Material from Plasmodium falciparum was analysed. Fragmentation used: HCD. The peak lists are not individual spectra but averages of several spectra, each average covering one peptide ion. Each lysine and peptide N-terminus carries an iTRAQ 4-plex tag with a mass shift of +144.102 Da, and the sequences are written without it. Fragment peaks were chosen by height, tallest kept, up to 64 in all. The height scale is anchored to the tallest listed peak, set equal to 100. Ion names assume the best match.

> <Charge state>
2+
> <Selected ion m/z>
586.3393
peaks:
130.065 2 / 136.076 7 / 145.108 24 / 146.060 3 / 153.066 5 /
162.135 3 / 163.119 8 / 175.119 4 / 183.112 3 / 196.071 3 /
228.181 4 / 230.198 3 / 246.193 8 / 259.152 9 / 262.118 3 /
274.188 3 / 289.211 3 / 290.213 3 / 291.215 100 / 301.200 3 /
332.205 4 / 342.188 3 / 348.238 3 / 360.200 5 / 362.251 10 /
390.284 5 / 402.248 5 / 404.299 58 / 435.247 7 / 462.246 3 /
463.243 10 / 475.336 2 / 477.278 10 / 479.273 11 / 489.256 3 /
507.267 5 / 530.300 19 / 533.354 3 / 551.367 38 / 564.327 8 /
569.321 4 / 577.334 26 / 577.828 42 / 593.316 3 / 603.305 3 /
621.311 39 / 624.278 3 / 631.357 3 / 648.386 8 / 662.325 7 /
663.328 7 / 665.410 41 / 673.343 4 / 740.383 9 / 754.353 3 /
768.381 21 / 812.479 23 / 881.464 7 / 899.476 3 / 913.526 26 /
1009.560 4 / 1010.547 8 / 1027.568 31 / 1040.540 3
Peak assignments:
m/z 291.215: y_1 +K
m/z 404.299: y_2 +L
m/z 551.367: y_3 +F
m/z 665.410: y_4 +N
m/z 812.479: y_5 +F
m/z 913.526: y_6 +T
m/z 259.152: b_1 +N
m/z 360.200: b_2 +T
m/z 507.267: b_3 +F
m/z 621.311: b_4 +N
m/z 768.381: b_5 +F
m/z 881.464: b_6 +L
m/z 274.188: y_1-NH3
m/z 533.354: y_3-H2O
m/z 648.386: y_4-NH3
m/z 342.188: b_2-H2O
m/z 489.256: b_3-H2O
m/z 603.305: b_4-H2O
m/z 332.205: a_2
m/z 479.273: a_3
m/z 593.316: a_4
m/z 740.383: a_5
m/z 577.334: precursor-H2O^2
m/z 577.828: precursor-NH3^2
m/z 262.118: internal FN
m/z 145.108: cleaved tag
Interpretation: NTFNFLK
Chance of being right: 99%
Other candidates: none
Molecular formula: C50[13C]6H86N12[15N]2O13
Bond coverage: 6 of 6